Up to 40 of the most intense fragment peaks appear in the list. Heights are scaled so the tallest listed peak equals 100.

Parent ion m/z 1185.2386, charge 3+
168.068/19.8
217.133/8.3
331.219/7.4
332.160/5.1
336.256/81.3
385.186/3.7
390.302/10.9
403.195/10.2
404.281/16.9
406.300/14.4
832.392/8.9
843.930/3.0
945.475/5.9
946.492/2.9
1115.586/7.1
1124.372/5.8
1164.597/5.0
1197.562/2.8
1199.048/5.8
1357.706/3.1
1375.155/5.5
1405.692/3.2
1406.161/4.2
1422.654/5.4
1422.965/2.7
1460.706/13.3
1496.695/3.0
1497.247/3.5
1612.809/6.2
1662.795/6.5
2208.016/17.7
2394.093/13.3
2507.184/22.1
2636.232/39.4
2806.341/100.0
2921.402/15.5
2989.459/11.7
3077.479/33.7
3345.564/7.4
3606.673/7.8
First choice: MTPFSAIGLELWSMTSDIFFDNFIIC[+57.0215]ADRR
Match confidence: high
Chemical formula: C161H241N39O46S3
Precursor mass error: +1.7 ppm
Bond coverage: 11 of 29
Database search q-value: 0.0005
Species: Homo sapiens
Measured neutral mass: 3552.694 Da
Order not shown by the fragments: M1-P3, S5-I7, S13-D17, I18-D21, N22-D28
Labelled peaks:
y23: 2806.34
y21: 2636.23
y26: 3077.48
y20: 2507.18
y18: 2208.02
y19: 2394.09
int PFSA: 403.20
y2: 331.22
y27^2: 1612.81
y22^2: 1375.16
int PFS: 332.16
y9: 1164.60
y13^2: 843.93
y19^2: 1197.56

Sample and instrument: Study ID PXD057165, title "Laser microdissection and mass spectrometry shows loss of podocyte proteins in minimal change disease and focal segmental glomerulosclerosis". Organism: Homo sapiens. Recorded for this sample: material: kidney glomeruli (laser-microdissected, FFPE biopsy); clinical group: membranous nephropathy. Peptides were produced with trypsin as the protease. The instrument used was Q Exactive.